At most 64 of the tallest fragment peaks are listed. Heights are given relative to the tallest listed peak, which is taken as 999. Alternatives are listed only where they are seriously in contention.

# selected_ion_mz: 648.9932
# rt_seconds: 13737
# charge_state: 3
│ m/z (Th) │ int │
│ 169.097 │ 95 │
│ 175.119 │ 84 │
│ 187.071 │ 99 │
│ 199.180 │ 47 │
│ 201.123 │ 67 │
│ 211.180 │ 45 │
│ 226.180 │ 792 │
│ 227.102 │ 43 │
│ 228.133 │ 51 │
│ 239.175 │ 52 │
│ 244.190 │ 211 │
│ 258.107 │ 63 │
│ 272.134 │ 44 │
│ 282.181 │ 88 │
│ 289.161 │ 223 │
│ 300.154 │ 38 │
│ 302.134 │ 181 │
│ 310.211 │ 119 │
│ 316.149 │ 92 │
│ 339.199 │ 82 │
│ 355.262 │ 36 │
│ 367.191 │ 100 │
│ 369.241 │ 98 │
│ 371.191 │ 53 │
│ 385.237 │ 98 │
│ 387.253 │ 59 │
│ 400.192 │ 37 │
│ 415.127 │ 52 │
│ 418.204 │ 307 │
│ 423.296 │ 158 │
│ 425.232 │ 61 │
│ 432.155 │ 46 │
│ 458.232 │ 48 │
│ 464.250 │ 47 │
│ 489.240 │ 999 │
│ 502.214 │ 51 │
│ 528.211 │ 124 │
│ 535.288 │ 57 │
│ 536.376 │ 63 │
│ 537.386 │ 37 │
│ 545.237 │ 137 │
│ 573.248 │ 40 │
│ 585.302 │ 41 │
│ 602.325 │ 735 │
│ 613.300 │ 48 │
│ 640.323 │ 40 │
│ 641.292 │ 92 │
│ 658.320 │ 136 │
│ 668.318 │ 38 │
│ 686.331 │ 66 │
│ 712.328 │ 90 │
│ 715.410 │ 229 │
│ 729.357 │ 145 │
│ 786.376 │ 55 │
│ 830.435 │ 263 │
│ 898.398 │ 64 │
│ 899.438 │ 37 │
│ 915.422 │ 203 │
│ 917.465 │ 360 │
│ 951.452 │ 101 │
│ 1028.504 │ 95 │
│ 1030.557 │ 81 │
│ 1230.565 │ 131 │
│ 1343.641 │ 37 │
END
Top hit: N[Deamidated]AMNLLAGELSDLLAENR (prob. 0.85); NAMN[Deamidated]LLAGELSDLLAENR (prob. 0.05)
Formula: C81H137N23O30S; Calculated monoisotopic mass: 1943.9622 Da; Error: -2.3 ppm; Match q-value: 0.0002; Observed mass: 1943.958 Da; Residues the ladder does not order: N1-A2, M3-N4
Identified fragments, assuming the first: y1 (175.119), b2 (187.071), internal-LS (201.123), internal-NL (228.133), internal-AGE (258.107), y2-NH3 (272.134), y2 (289.161), internal-GEL (300.154), internal-LSD (316.149), internal-LAGE (371.191), y3-H2O (400.192), b4-NH3 (415.127), y3 (418.204), b4 (432.155), y4 (489.240), b5-NH3 (528.211), b5 (545.237), y5-NH3 (585.302), y5 (602.325), b6-NH3 (641.292), b6 (658.320), b7-NH3 (712.328), y6 (715.410), b7 (729.357), b8 (786.376), y7 (830.435), b9-NH3 (898.398), b9 (915.422), y8 (917.465), b10 (1028.504), y9 (1030.557), b12 (1230.565), b13 (1343.641)

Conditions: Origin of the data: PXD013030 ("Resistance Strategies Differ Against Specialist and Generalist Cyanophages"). Proteolysis was carried out with trypsin. Instrument = Q Exactive; fragmentation = HCD.